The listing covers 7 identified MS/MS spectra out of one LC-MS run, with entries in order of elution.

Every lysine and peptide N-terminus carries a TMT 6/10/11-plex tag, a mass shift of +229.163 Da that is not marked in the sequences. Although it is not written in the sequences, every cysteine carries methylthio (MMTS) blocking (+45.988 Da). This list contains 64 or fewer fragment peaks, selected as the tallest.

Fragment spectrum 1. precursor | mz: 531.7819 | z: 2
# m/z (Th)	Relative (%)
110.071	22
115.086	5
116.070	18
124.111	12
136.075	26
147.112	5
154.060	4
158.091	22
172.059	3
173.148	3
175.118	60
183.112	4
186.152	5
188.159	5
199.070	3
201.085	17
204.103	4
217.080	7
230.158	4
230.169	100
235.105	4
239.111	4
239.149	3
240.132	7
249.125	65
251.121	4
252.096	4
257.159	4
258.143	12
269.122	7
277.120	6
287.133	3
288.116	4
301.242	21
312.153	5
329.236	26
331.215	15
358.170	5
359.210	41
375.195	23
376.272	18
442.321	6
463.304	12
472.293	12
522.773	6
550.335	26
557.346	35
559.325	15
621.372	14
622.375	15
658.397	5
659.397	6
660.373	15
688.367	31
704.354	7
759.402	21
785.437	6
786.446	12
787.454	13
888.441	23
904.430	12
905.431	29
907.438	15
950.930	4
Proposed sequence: ELSEAER
Assignment confidence: 95%
Intensity explained: 42% | Measured neutral mass: 1061.549 Da
Fragment assignments:
  230.169 intact tag
  175.118 y1
  359.210 b1
  688.367 b4
  375.195 y3
  888.441 b6
  158.091 y1-17
  759.402 b5
  559.325 b3
  660.373 a4
  331.215 a1
  472.293 b2
  704.354 y6
  522.773 parent-18^2
  358.170 y3-17
  288.116 internal SEA
  287.133 y2-17

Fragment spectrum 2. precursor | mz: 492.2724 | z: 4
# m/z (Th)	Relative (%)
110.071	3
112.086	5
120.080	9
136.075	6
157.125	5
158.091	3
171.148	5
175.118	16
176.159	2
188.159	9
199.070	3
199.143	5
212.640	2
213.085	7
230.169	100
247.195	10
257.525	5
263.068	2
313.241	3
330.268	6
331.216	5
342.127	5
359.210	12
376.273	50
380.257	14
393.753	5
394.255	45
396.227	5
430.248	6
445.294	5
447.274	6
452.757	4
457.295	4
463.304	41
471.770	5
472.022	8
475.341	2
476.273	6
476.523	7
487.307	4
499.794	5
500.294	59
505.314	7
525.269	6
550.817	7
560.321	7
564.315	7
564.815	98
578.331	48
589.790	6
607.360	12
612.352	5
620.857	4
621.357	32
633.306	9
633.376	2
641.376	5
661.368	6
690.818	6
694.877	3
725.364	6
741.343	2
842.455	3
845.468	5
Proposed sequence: EAKPDELM[Oxidation]DSK
Assignment confidence: 90%
Next best: EAKPEDLM[Oxidation]DSK 10%
Intensity explained: 70% | Measured neutral mass: 1965.060 Da
Fragment assignments under the best match:
  230.169 intact tag
  564.815 b6^2
  500.294 b5^2
  376.273 y1
  578.331 y3
  394.255 b3^2
  463.304 y2
  621.357 b7^2
  359.210 b1
  213.085 internal PD
  476.523 parent-64^4 isotope
  560.321 y3-18
  661.368 y4-64
  430.248 b2
  476.273 parent-64^4
  725.364 y4
  342.127 internal PDE
  331.216 a1
  445.294 y2-18
  612.352 b7-18^2
  641.376 internal AKPD
  694.877 b8^2
  263.068 internal M[Oxidation]D

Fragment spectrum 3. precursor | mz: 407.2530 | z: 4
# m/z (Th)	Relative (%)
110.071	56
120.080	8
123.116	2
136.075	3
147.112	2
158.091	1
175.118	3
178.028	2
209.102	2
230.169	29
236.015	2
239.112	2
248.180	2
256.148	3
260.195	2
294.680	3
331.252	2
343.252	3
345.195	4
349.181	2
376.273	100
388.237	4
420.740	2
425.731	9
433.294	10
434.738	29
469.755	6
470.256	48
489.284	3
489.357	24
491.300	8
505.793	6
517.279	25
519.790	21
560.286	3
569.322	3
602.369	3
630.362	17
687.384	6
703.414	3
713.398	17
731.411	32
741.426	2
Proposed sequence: GTEITHAVVIK
Assignment confidence: 99%
Intensity explained: 83% | Measured neutral mass: 1624.983 Da
Fragment assignments:
  376.273 y1
  110.071 imm H
  470.256 b7^2
  731.411 b5
  230.169 intact tag
  434.738 b6^2
  517.279 b3
  489.357 y2
  519.790 b8^2
  630.362 b4
  713.398 b5-18
  425.731 b6-18^2
  388.237 b2
  602.369 a4
  703.414 a5
  489.284 a3
  569.322 b9^2
  209.102 internal HA
  239.112 internal TH

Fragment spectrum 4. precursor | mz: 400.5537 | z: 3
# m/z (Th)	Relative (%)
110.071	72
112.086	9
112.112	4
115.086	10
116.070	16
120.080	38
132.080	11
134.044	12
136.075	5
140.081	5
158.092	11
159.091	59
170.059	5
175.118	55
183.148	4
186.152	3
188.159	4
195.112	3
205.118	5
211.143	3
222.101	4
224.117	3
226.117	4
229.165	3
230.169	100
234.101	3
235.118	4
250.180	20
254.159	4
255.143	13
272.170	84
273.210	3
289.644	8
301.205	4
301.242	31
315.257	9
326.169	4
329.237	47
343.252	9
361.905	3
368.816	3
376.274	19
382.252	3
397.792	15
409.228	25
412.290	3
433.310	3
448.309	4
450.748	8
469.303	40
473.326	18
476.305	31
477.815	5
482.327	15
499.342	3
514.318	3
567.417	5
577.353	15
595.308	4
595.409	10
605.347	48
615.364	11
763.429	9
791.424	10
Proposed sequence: VFEWHPR
Assignment confidence: 99%
Intensity explained: 68% | Protein's organism: Rattus norvegicus | Measured neutral mass: 1198.639 Da
Fragment assignments:
  230.169 intact tag
  272.170 y2
  110.071 imm H
  159.091 imm W
  175.118 y1
  605.347 b3
  329.237 b1
  120.080 imm F
  476.305 b2
  301.242 a1
  409.228 y3
  577.353 a3
  255.143 y2-17
  158.092 y1-17
  791.424 b4
  112.086 imm R-17
  763.429 a4
  289.644 y4-17^2
  205.118 y3^2
  235.118 internal HP
  595.308 y4
  254.159 y2-18
  448.309 a2

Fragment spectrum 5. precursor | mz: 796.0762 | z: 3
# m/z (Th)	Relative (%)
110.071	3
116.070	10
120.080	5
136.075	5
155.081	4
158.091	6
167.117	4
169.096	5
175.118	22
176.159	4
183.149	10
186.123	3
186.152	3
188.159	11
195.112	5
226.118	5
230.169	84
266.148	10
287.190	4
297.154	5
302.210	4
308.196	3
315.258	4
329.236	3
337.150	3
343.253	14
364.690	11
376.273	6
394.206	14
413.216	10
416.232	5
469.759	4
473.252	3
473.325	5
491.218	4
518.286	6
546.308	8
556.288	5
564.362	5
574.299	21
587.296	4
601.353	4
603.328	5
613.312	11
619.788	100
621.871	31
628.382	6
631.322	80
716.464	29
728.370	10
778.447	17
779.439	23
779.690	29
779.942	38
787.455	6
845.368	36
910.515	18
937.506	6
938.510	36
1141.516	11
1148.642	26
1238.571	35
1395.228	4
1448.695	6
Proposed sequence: GEGTGPPLPLPPAQPGAESGGDR
Assignment confidence: 99%
Intensity explained: 65% | Protein's organism: Rattus norvegicus | Measured neutral mass: 2385.207 Da
Fragment assignments:
  619.788 y13^2
  230.169 intact tag
  631.322 b5
  845.368 y9
  938.510 b8
  1238.571 y13
  1148.642 b10
  175.118 y1
  574.299 b4
  910.515 a8
  394.206 internal PPAQ
  613.312 b5-18
  1141.516 y12
  266.148 internal PPA
  728.370 b6
  546.308 a4
  158.091 y1-17
  1448.695 y15
  416.232 b2
  226.118 internal QP
  556.288 b4-18
  297.154 internal PAQ
  169.096 internal PA
  603.328 a5
  195.112 internal PP
  491.218 y5
  155.081 internal GP
  167.117 internal PP-28
  287.190 b1
  473.252 b3
  337.150 y7-18^2
  308.196 internal PPL

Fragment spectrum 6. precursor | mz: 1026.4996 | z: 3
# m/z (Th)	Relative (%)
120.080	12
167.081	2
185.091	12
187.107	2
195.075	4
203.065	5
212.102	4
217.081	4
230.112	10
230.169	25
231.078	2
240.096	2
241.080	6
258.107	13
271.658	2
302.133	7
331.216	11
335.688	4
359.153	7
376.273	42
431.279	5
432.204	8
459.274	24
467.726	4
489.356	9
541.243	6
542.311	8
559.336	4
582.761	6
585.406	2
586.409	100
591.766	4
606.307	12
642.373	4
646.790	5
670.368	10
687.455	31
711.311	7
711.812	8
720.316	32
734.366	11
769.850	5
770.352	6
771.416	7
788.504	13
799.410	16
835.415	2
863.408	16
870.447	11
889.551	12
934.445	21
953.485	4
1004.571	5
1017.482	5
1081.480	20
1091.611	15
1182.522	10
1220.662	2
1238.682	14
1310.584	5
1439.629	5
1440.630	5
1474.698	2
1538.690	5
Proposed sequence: TQM[Oxidation]QEAM[Oxidation]TQEVSDVFSDTTTPIK
Assignment confidence: 99%
Intensity explained: 79% | Protein's organism: Rattus norvegicus | Measured neutral mass: 3076.477 Da
Fragment assignments:
  586.409 y3
  376.273 y1
  687.455 y4
  230.169 intact tag
  459.274 b2
  934.445 b6
  1081.480 b7
  799.410 b5-64
  863.408 b5
  1091.611 y8
  1238.682 y9
  788.504 y5
  258.107 internal QE
  889.551 y6
  606.307 b3
  120.080 imm F
  331.216 b1
  870.447 b6-64
  734.366 b4
  670.368 b4-64
  1182.522 b8
  230.112 internal TQ
  489.356 y2
  542.311 b3-64
  359.153 internal TQE
  302.133 internal VSD
  431.279 a2
  1310.584 b9
  1440.630 b10 isotope
  1538.690 b11
  1439.629 b10
  203.065 internal SD
  1004.571 y7
  1017.482 b7-64
  212.102 internal TQ-18
  217.081 internal DT
  1474.698 b11-64
  835.415 a5
  240.096 internal QE-18
  187.107 internal VS
  1220.662 y9-18

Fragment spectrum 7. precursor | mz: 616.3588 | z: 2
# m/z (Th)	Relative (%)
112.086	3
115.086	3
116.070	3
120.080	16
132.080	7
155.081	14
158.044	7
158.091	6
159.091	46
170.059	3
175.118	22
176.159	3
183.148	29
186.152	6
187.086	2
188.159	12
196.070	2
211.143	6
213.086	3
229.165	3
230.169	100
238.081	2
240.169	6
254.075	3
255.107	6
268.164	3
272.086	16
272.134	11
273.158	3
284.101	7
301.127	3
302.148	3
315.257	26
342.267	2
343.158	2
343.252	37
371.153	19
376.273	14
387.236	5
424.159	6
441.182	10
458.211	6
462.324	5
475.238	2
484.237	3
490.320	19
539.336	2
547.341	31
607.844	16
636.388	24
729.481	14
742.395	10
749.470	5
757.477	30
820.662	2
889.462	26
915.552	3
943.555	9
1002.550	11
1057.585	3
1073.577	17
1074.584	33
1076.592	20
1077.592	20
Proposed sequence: IFGPIWNR
Assignment confidence: 99%
Intensity explained: 63% | Measured neutral mass: 1230.703 Da
Fragment assignments:
  230.169 intact tag
  159.091 imm W
  343.252 b1
  547.341 b3
  757.477 b5
  183.148 internal PI-28
  889.462 y7
  315.257 a1
  175.118 y1
  490.320 b2
  120.080 imm F
  607.844 parent-17^2
  729.481 a5
  155.081 internal GP
  272.134 y2-17
  742.395 y6
  943.555 b6
  211.143 internal PI
  158.091 y1-17
  458.211 y3-17
  462.324 a2
  301.127 internal WN
  112.086 imm R-17
  302.148 internal FGP
  268.164 internal GPI
  475.238 y3

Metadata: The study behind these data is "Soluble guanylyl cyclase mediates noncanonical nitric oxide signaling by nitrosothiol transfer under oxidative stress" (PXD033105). Species in the dataset: Mus musculus and Rattus norvegicus. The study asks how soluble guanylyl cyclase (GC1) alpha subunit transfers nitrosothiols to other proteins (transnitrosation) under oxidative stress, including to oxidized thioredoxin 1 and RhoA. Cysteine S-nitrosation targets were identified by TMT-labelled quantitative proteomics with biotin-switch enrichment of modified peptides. Proteins digested with trypsin, TMT 10-plex labelled, pooled, high-pH RP fractionated; biotinylated (formerly S-nitrosated) peptides enriched by avidin affinity; nano-LC C18 on Orbitrap, data-dependent CID MS/MS. enzyme=trypsin. Recorded on Q Exactive HF.